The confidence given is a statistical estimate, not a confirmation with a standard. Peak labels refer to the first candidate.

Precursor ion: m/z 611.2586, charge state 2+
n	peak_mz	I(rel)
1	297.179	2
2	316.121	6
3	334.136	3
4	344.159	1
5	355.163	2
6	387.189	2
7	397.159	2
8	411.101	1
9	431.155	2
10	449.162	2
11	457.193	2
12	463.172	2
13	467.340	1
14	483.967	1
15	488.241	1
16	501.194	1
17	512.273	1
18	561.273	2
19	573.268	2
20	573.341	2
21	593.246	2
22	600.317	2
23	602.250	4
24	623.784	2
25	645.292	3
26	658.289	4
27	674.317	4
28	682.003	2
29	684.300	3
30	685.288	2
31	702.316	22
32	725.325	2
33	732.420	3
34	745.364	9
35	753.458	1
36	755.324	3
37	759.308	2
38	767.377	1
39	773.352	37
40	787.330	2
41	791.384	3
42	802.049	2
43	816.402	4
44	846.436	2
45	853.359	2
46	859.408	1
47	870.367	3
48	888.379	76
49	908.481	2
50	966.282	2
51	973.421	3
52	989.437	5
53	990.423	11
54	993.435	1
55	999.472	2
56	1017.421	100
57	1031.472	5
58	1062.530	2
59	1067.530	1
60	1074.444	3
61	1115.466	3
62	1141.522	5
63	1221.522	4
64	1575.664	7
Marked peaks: {"y2": 334.14, "y3": 449.16, "b5": 702.32, "b6": 773.35, "b7": 888.38, "b8": 1017.42, "y3-H2O": 431.16, "b5-H2O": 684.30, "b5-NH3": 685.29, "b7-H2O": 870.37, "a5": 674.32, "a6": 745.36, "a8": 989.44, "prec-H2O 2+": 602.25, "prec": 1221.52}
Ranking:
  TEREWADEW (0.99)
Elemental formula: C54H72N14O19
Precursor mass error: -5.9 ppm
Explained intensity: 69%
Cleavages seen: 4 of 8
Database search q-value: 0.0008
Protein: Protein CBFA2T2 (CBFA2T2, O43439)
Residues: 340-348
Organism: Homo sapiens
Neutral mass: 1220.503 Da

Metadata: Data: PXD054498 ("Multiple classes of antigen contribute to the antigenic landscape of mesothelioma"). This one is from Homo sapiens. Experimental condition: material: pleural effusion cells; clinical group: epithelioid malignant pleural mesothelioma; extract: HLA class I peptides (W6/32 immunoprecipitation). Was there a digestion step? No, the peptides were measured without protease treatment. The instrument was Bruker Daltonics timsTOF series.